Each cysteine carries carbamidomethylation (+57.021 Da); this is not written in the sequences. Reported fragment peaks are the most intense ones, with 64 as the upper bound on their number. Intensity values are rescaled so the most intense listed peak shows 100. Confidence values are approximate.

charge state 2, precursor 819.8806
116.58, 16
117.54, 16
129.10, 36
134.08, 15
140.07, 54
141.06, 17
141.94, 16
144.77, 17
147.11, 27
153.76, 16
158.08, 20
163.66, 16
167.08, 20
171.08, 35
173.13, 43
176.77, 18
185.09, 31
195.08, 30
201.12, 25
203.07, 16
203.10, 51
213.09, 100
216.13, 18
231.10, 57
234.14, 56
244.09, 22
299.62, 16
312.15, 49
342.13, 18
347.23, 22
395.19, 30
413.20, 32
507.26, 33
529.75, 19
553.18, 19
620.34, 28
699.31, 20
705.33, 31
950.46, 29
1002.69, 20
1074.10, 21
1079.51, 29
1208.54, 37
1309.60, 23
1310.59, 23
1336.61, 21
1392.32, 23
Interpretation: ETVTEESDQLCLSK
Match confidence: 99%
Lower-ranked matches: none close
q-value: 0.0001
Source protein: BMA-EEF-2 (bma-eef-2, A0A0H5S693)
Residues: 575-588
Peak annotations: 129.10 = y1-18, 147.11 = y1, 173.13 = int TV-28, 201.12 = int TV, 203.07 = int SD, 203.10 = a2, 213.09 = b2-18, 216.13 = y2-18, 231.10 = b2, 234.14 = y2, 244.09 = int DQ, 312.15 = b3-18, 347.23 = y3, 413.20 = b4-18, 507.26 = y4, 620.34 = y5, 950.46 = y8, 1079.51 = y9, 1208.54 = y10, 1309.60 = y11

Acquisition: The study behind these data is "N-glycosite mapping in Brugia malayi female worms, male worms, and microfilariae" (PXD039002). Sample: Brugia malayi. Worm lysis in SDS/DTT, FASP trypsin digestion, optional Fbs1-GYR N-glycopeptide enrichment, PNGase F deglycosylation in 18O water; nanoLC C18 (Aurora 25 cm) 180 min gradient, Q Exactive, top-10 stepped-energy HCD, technical triplicates. The sample: material: whole worms; time: adult male; treatment: PNGase F deglycosylation in 18O water; extract: total tryptic peptides (no enrichment). The sample was digested using trypsin. Mass spectrometer used: Q Exactive.